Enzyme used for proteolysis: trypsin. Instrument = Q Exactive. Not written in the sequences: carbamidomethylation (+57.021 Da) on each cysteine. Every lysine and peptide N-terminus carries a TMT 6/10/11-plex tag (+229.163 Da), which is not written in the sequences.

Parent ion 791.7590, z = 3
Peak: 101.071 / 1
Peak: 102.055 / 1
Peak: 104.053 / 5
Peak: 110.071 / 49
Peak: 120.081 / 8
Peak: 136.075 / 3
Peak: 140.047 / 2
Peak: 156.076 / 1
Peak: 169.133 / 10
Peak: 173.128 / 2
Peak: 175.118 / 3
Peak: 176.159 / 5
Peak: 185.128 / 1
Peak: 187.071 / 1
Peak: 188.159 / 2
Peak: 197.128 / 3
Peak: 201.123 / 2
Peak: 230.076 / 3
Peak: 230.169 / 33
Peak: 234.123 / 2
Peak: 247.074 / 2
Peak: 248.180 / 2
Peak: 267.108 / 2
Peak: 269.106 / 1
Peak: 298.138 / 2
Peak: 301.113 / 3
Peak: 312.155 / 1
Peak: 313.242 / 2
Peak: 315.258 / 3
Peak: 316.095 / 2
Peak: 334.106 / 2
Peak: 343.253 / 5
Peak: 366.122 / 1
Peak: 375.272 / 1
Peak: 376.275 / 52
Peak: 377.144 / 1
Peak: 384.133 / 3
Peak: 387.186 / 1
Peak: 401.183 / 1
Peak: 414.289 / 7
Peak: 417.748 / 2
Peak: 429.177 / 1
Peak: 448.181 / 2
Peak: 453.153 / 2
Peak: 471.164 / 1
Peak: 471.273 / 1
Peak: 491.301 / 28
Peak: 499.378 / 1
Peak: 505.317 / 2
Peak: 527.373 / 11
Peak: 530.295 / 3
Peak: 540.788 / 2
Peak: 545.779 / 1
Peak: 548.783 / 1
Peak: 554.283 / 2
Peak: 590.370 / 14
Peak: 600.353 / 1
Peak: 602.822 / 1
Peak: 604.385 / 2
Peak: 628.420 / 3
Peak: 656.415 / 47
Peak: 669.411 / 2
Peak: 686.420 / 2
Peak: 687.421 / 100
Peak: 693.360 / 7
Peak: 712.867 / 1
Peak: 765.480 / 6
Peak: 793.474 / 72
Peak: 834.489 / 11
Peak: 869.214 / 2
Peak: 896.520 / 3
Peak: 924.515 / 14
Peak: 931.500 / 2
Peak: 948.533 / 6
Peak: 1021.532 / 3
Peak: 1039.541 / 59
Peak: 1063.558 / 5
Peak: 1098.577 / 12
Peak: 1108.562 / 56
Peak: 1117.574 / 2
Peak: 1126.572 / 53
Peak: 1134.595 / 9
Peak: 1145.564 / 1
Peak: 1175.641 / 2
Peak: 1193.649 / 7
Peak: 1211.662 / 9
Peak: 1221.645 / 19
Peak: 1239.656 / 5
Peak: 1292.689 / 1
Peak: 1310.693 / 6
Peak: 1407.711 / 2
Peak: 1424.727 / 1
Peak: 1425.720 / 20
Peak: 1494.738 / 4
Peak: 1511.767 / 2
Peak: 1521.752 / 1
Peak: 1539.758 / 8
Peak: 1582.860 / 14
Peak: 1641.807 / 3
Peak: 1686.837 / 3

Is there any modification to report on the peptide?
Nope.

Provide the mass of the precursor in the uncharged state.
That works out to 2372.255 Da: (m/z − 1.00728) × 3.

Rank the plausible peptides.
IALEHMDSIADNFPVDK - 0.99

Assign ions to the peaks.
102.055 [immonium E]; 104.053 [immonium M]; 110.071 [immonium H]; 120.081 [immonium F]; 169.133 [PV-CO internal]; 173.128 [SI-CO internal]; 185.128 [AL internal]; 187.071 [AD internal]; 197.128 [PV internal]; 201.123 [SI internal]; 230.076 [DN internal]; 230.169 [tag ion]; 247.074 [MD internal]; 267.108 [EH internal]; 269.106 [HM internal]; 301.113 [ADN internal]; 312.155 [PVD internal]; 315.258 [a1]; 316.095 [MDS-H2O internal]; 334.106 [MDS internal]; 343.253 [b1]; 376.275 [y1]; 377.144 [DNF internal]; 384.133 [HMD internal]; 387.186 [DSIA internal]; 414.289 [b2]; 417.748 [y5++]; 448.181 [ADNF internal]; 471.164 [HMDS internal]; 491.301 [y2]; 499.378 [a3]; 527.373 [b3]; 590.370 [y3]; 628.420 [a4]; 656.415 [b4]; 669.411 [y4-H2O]; 687.421 [y4]; 765.480 [a5]; 793.474 [b5]; 834.489 [y5]; 896.520 [a6]; 924.515 [b6]; 931.500 [y6-NH3]; 948.533 [y6]; 1021.532 [b7-H2O]; 1039.541 [b7]; 1063.558 [y7]; 1098.577 [a8]; 1108.562 [b8-H2O]; 1117.574 [y8-NH3]; 1126.572 [b8]; 1134.595 [y8]; 1211.662 [a9]; 1221.645 [b9-H2O]; 1239.656 [b9]; 1292.689 [b10-H2O]; 1310.693 [b10]; 1407.711 [b11-H2O]; 1425.720 [b11]; 1511.767 [a12]; 1521.752 [b12-H2O]; 1539.758 [b12]; 1686.837 [b13]

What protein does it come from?
T-complex protein 1 subunit epsilon (NEMVEDRAFT_v1g233945, A7RGP0), residues 149 to 165.

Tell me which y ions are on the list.
y1, y2, y3, y4, y5, y6, y7 and y8.